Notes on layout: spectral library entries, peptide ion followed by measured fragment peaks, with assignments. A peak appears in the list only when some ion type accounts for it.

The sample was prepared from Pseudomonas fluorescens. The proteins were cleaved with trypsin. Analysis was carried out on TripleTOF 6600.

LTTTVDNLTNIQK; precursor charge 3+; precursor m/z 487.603
86.097	19	L/I immonium
129.101	1	y1-H2O
147.114	2	y1
187.145	4	a2
197.127	2	b2-H2O
201.124	2	TV internal
215.139	5	b2
275.167	3	y2
399.220	3	b4-H2O
417.228	2	b4
498.288	3	b5-H2O
502.300	19	y4
516.301	3	b5
586.328	4	y5-NH3
603.345	100	y5
615.315	1	y11-NH3++
631.328	6	b6
665.347	2	y12-H2O++
716.420	12	y6
727.358	3	b7-H2O
728.359	4	b7-NH3
745.373	24	b7
830.473	2	y7
858.460	2	b8
928.482	2	y8-NH3
945.493	4	y8
1044.549	1	y9
1460.787	82	prec
How sure: 99%

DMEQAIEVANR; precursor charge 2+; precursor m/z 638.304
86.098	3	L/I immonium
219.081	7	a2
247.078	4	b2
360.197	13	y3
376.117	8	b3
459.265	9	y4
504.178	5	b4
570.305	2	y5-H2O
571.288	3	y5-NH3
575.213	20	b5
588.310	72	y5
688.302	20	b6
701.392	71	y6
772.430	55	y7
817.337	6	b7
883.462	6	y8-NH3
900.485	38	y8
916.407	5	b8
987.455	6	b9
1029.529	20	y9
1275.595	100	prec
How sure: 99%